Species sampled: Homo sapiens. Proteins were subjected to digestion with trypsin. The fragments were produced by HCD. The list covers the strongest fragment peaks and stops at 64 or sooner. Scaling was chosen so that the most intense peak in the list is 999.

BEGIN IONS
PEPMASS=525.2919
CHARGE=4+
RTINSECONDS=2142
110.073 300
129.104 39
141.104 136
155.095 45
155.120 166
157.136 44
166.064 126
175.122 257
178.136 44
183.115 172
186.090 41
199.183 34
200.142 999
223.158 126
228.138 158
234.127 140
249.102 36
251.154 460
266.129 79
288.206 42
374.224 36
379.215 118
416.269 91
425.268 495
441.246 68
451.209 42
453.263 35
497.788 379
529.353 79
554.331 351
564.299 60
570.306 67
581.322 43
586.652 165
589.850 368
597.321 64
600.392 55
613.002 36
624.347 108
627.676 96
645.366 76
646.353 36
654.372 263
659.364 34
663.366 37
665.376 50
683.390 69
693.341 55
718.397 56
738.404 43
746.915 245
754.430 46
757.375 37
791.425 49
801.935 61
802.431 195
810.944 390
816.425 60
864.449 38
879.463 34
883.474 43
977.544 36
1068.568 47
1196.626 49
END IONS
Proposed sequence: NILHQGQEAILQRYRMK 99%
Modified residues: none
Calculated monoisotopic mass: 2097.1266 Da
Precursor mass error: +5.7 ppm
Bond coverage: 11 of 16
Protein match: m7GpppX diphosphatase (DCPS, Q96C86)
Residues whose order the peaks leave open: N1-I2, Q12-R13, Y14-K17
Peak assignments:
110.073 immonium H
129.104 y1-H2O+
186.090 int QG
200.142 a2+
223.158 int LH-CO
228.138 b2+
251.154 int LH
266.129 int HQ
441.246 y6++
451.209 int HQGQ
497.788 y7++
554.331 y8++
586.652 y14+++
589.850 y9++
597.321 y4+
624.347 y15+++
645.366 y10-H2O++
654.372 y10++
663.366 b6+
718.397 y11++
738.404 y12-NH3++
746.915 y12++
791.425 b7+
801.935 y13-H2O++
802.431 y13-NH3++
810.944 y13++
864.449 y6-NH3+
879.463 y14++
977.544 y7-NH3+